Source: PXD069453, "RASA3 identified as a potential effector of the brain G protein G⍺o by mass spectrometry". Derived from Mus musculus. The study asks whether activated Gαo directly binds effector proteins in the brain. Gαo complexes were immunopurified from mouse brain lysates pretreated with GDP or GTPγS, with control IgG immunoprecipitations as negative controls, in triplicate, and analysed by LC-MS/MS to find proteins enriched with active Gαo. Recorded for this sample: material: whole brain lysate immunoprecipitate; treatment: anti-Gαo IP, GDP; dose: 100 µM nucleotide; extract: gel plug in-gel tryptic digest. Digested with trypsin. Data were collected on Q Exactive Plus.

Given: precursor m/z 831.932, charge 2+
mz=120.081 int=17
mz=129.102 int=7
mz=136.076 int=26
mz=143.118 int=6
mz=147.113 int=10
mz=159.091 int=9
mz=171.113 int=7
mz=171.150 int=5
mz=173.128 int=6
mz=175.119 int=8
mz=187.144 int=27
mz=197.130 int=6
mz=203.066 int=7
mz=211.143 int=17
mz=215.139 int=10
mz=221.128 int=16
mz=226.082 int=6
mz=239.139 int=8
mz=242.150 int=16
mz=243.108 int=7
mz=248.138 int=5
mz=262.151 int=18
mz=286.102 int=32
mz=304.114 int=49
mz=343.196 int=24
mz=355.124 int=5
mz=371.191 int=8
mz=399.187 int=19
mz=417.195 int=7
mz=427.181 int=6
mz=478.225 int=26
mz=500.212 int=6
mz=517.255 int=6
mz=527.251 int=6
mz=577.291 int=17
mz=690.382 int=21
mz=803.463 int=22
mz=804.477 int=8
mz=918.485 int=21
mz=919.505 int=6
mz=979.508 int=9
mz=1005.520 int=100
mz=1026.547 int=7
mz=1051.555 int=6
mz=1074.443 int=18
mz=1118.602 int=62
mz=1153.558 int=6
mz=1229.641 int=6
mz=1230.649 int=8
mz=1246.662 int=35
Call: SDTLQISDLLVSESR
Estimated probability: 0.99
Calculated monoisotopic mass: 1661.8472 Da
Matched intensity: 69%
From protein: Microtubule-associated protein 2 (Map2, P20357)
Residues: 1258-1272
Neutral mass: 1661.849 Da
Identified fragments:
  175.119 y1+
  262.151 y2+
  478.225 y4+
  577.291 y5+
  690.382 y6+
  803.463 y7+
  918.485 y8+
  1005.520 y9+
  1118.602 y10+
  1246.662 y11+
  203.066 b2+
  304.114 b3+
  417.195 b4+
  1229.641 y11-NH3+
  286.102 b3-H2O+
  399.187 b4-H2O+
  527.251 b5-H2O+
  187.144 internal-TL-CO
  197.130 internal-TL-H2O
  215.139 internal-TL
  242.150 internal-LQ
  343.196 internal-TLQ
  1230.649 y11-NH3+ iso1